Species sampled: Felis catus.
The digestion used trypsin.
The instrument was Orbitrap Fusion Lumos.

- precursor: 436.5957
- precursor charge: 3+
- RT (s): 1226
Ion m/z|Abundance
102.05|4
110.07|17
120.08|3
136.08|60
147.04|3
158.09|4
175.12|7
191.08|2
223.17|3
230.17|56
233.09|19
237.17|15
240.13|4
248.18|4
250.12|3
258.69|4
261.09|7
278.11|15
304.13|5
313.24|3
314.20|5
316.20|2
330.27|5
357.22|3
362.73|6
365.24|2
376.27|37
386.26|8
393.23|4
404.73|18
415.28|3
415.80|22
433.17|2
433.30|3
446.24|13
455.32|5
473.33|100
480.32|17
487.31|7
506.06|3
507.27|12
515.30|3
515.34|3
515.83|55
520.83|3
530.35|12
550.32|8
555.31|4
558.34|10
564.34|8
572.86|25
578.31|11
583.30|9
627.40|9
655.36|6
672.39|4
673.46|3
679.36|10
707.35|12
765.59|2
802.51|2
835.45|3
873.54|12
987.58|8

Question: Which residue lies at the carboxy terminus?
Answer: Lysine (K)

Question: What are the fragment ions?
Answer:
y1 +K[TMT6plex] 376.27
y2 +P 473.33
y2^2 237.17
y3^2 +K[TMT6plex] 415.80
y4^2 +E 480.32
y5^2 +A 515.83
y6^2 +N 572.86
b2 +YN 278.11
b5 +AEK[TMT6plex] 835.45
y2-H2O 455.32
y6-NH3^2 564.34
b2-NH3 261.09
a2 250.12
int. EK[TMT6plex] 487.31
int. AEK[TMT6plex] 558.34
int. NAEK[TMT6plex] 672.39
immonium E 102.05
immonium Y 136.08
tag ion 230.17

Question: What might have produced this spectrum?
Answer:
* YNAEK[TMT6plex]PK[TMT6plex] | 99%

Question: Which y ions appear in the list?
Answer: y1, y2, y3, y4, y5 and y6.

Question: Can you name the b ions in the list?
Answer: b2 and b5.

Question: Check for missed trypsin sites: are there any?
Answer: Zero.